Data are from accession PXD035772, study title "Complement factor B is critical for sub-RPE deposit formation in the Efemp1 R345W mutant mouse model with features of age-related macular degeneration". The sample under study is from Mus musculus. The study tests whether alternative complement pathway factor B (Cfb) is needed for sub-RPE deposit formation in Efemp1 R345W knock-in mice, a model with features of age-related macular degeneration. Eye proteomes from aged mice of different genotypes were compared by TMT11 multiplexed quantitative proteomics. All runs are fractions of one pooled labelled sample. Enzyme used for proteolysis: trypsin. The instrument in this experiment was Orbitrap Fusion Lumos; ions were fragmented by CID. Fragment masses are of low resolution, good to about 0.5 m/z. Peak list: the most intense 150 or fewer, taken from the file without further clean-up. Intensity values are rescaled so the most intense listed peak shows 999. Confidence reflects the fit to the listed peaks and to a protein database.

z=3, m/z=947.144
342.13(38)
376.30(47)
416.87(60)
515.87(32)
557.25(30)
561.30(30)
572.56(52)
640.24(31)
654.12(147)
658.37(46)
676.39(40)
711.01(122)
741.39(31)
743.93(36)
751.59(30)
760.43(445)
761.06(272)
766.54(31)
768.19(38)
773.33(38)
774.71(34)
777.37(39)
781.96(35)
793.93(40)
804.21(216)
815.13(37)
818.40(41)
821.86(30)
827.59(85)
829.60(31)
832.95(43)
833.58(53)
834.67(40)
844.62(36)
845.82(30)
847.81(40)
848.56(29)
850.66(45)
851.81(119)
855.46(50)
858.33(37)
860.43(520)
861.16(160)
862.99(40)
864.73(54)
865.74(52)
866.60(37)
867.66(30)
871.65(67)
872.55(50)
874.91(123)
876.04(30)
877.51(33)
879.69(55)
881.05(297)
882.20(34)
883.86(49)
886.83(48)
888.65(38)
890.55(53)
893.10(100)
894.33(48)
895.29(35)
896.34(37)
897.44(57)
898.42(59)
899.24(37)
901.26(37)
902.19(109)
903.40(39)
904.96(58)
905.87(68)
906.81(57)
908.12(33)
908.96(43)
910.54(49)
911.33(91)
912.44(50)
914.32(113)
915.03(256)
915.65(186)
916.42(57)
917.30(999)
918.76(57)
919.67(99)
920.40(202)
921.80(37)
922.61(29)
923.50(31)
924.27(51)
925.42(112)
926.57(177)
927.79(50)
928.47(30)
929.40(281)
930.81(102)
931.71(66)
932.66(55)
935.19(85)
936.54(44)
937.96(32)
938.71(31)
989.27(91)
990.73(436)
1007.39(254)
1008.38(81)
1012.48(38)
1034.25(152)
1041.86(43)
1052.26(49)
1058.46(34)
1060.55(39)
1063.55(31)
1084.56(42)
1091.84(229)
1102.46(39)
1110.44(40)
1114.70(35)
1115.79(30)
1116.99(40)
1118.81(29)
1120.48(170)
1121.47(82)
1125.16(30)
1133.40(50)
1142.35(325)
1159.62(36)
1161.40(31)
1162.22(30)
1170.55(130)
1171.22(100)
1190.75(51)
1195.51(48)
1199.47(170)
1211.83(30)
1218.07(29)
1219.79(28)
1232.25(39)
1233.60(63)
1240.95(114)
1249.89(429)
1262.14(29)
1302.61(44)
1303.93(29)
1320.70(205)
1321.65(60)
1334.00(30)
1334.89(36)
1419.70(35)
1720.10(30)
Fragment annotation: 342.13: y2+, 557.25: y5+, 658.37: y6+, 773.33: y7+, 860.43: y8+, 1007.39: y9+, 1120.48: y10+, 1233.60: y11+, 1419.70: y13+, 929.40: b5+, 654.12: b8++, 711.01: b9++, 760.43: b10++, 804.21: b11++, 1720.10: b12+, 917.30: b13++, 990.73: b14++, 1034.25: b15++, 1091.84: b16++, 1142.35: b17++, 1170.55: b18++, 1199.47: b19++, 1249.89: b20++, 989.27: y9-H2O+, 851.81: b12-H2O++, 1240.95: b20-H2O++, 1320.70: y12+ or b21-H2O++, 1008.38: y9+ 13C, 1121.47: y10+ 13C
Possible peptides: {"[TMT6plex]-STGK[TMT6plex]PTLYNVSLIM[Oxidation]SDTGGTC[Carbamidomethyl]Y": "high"}
Modifications: a TMT 6/10/11-plex tag on the N-terminus, a TMT 6/10/11-plex tag on K4, oxidation on M14 and carbamidomethylation on C21 | Elemental formula: C117[13C]8H201N27[15N]2O41S2 | Calculated mass: 2838.4185 Da | Neutral mass: 2838.410 Da | Stretches of unproven order: S1-P5, T6-Y8, C21-Y22